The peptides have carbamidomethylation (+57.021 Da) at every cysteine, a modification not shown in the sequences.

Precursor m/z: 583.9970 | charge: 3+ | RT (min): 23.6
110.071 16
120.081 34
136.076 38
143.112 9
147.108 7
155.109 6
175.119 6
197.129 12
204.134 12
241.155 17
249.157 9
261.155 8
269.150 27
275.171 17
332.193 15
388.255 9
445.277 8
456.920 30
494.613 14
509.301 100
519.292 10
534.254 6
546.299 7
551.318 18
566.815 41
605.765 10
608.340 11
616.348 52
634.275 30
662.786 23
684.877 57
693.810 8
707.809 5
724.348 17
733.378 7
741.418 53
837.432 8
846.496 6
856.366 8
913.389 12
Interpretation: [+26.0157]-LELHVDGPPPRPQLR - very weak
Measured neutral mass: 1748.969 Da
Fragment ions: 110.07 [immonium H]; 175.12 [y1]; 241.16 [a2]; 269.15 [b2]; 456.92 [y12^3]; 494.61 [y13^3]; 509.30 [y9^2]; 519.29 [b4]; 566.82 [y10^2]; 616.35 [y11^2]; 684.88 [y12^2]; 741.42 [y13^2]; 846.50 [y7-NH3]

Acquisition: The sample originates from Homo sapiens. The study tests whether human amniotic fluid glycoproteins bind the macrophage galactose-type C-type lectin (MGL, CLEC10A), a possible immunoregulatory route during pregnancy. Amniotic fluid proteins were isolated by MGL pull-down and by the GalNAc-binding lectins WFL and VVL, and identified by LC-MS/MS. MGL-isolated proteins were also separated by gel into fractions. Sample details: material: amniotic fluid. Proteins were subjected to digestion with trypsin. Instrument for these spectra: Orbitrap Exploris 480.